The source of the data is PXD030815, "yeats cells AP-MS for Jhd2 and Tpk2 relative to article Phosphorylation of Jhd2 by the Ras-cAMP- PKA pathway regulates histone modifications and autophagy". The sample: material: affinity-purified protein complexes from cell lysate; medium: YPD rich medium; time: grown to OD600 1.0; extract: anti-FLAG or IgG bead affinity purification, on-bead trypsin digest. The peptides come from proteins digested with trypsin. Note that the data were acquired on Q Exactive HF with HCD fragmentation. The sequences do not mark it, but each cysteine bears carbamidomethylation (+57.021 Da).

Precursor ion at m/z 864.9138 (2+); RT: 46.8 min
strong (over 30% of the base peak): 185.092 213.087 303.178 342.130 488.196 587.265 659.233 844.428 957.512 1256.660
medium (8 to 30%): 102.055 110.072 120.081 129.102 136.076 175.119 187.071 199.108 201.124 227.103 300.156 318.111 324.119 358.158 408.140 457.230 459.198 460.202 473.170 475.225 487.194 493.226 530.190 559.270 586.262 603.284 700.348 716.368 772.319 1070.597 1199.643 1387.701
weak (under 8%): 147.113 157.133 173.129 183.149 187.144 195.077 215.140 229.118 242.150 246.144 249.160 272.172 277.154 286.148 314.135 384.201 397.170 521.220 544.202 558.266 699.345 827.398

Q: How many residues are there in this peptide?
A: Residues: 15.

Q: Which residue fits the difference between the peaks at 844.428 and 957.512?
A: Observed difference: 113.084. Matching residue: leucine or isoleucine (L/I). Residue mass: 113.084.

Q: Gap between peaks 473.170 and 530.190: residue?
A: They sit 57.020 apart, and that matches glycine (G) (residue mass 57.021).

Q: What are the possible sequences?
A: DPEMGEIIQLQGDQR
Conf.: confident

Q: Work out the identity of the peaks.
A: [(175.119, "y1+"), (303.178, "y2+"), (475.225, "y4+"), (603.284, "y5+"), (716.368, "y6+"), (844.428, "y7+"), (957.512, "y8+"), (1070.597, "y9+"), (1199.643, "y10+"), (1256.660, "y11+"), (1387.701, "y12+"), (213.087, "b2+"), (342.130, "b3+"), (473.170, "b4+"), (530.190, "b5+"), (659.233, "b6+"), (772.319, "b7+"), (286.148, "y2-NH3+"), (586.262, "y5-NH3+"), (699.345, "y6-NH3+"), (827.398, "y7-NH3+"), (195.077, "b2-H2O+"), (324.119, "b3-H2O+"), (185.092, "a2+"), (314.135, "a3+"), (187.071, "int GE"), (199.108, "int PE-CO"), (227.103, "int PE"), (242.150, "int IQ"), (300.156, "int GEI"), (318.111, "int EMG"), (102.055, "immonium E")]

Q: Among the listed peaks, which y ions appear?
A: y1, y2, y4, y5, y6, y7, y8, y9, y10, y11 and y12.

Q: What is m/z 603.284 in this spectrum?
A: m/z 603.284 is due to y5+, that is, the last 5 residues (QGDQR), charge 1+.

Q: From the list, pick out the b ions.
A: b2, b3, b4, b5, b6 and b7.

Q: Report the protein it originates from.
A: Eukaryotic translation initiation factor eIF-1 (SUI1, P32911), residues 71 to 85.